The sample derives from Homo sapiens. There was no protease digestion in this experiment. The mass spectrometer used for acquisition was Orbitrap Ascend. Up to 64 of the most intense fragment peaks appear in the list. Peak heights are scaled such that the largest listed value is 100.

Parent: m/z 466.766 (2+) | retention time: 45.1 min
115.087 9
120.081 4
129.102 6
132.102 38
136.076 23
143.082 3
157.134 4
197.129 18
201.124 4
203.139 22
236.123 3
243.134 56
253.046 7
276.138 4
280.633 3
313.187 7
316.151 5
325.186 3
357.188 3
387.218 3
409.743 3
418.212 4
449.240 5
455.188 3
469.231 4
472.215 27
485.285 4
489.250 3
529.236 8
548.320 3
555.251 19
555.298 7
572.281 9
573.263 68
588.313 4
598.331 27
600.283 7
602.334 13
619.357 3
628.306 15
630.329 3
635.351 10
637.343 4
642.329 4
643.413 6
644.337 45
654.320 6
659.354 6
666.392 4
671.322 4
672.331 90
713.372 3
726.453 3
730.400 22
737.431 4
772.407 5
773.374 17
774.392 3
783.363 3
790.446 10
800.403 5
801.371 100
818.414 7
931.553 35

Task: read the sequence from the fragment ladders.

A neutral mass of 931.517 Da follows from the precursor at m/z 466.766 with charge 2+.

y series, read from the C-terminus, beginning at water plus a proton (19.018):
y1 132.102: +113.084 = L/I
y2 203.139: +71.037 = A
y ion 643.413: +440.274 = unidentified residues
y ion 790.446: +147.033 = M(+15.99)
Last y ion to whole peptide (MH+): 142.08 = a mass that would fit A + A

b-ion series, N-terminus onward, starting at 1.007 (a proton):
b2 143.082: +142.075 = a mass that would fit A + A
b4 418.212: +275.130 = possibly F + Q, or K + M(+15.99)
b5 489.250: +71.038 = A
b6 602.334: +113.084 = L/I
Interval from the last b ion to the full peptide (MH+ less H2O): 312.18 = unidentified residues

Across the two ladders, b 418.212 to the complement of y 643.413: 128.09 = K
Across the two ladders, b 602.334 to the complement of y 203.139: 128.06 = Q

Putting the steps together: {142.075}M(ox)KALQAL. This is not a full sequence. Each L may be isoleucine.

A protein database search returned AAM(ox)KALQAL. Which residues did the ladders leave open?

142.075 Da is AA, whose residues add up to 142.074.
Its calculated mass is 931.516 Da, and the precursor gives 931.517.

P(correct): 0.99
Identified fragments: 115.087 [a2]; 132.102 [y1]; 143.082 [b2]; 203.139 [y2]; 236.123 [b5-H2O^2]; 313.187 [y3-H2O]; 357.188 [b7-NH3^2]; 387.218 [y7-NH3^2]; 418.212 [b4]; 489.250 [b5]; 602.334 [b6]; 643.413 [y6]; 666.392 [b7-CH4SO]; 713.372 [b7-NH3]; 726.453 [y7-CH4SO]; 737.431 [b8-CH4SO]; 790.446 [y7]